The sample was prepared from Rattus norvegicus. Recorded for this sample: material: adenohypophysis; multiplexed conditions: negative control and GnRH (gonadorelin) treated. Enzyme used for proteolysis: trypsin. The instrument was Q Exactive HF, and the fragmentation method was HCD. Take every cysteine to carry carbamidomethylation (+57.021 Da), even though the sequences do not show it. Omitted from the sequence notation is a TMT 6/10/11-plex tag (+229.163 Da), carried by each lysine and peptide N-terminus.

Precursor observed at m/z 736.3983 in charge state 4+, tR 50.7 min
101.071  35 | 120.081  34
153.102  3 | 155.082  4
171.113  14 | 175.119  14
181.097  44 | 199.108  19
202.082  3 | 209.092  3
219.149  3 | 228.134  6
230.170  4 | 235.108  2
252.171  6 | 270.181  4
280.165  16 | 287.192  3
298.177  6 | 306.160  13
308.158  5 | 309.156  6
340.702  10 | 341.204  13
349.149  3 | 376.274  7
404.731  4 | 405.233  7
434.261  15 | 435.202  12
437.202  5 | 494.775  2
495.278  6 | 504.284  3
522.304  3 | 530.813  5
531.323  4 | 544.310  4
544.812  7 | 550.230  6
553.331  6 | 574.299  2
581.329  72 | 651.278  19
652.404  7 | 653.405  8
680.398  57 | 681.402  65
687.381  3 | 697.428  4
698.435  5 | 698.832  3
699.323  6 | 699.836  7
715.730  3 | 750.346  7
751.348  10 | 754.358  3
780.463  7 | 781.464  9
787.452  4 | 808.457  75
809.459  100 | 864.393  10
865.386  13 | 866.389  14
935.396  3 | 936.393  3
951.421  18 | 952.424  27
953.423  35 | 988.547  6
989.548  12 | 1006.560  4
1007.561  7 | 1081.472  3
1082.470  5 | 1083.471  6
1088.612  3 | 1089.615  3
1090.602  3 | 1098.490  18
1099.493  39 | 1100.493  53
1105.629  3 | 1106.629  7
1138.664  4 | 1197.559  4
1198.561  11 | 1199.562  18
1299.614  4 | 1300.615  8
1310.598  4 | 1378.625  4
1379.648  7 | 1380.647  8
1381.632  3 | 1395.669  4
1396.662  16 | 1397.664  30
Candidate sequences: {"TQVTQMQEQVPGFTPGLAILQVGDR": "low, 55%", "HERIHTGEKPYVCRQCGK": "very low, 5%"}
Peaks accounted for, taking the likeliest candidate: [(175.119, "y1"), (574.299, "y5"), (687.381, "y6"), (1138.664, "y11"), (787.452, "b5"), (101.071, "imm. Q"), (120.081, "imm. F"), (230.170, "tag ion")]
Probably mixed in: GFFVQPTVFSNVTDEMR, 3+, precursor 735.04. Ions: y2 306.160, b2 434.261, y3 435.202, y4 550.230, b3 581.329, y5 651.278, b4 680.398, y6 750.346, b5 808.457, y7 864.393, y8 951.421, b7 1006.560, y9 1098.490, b8 1105.629, y10 1197.559, y12 1395.669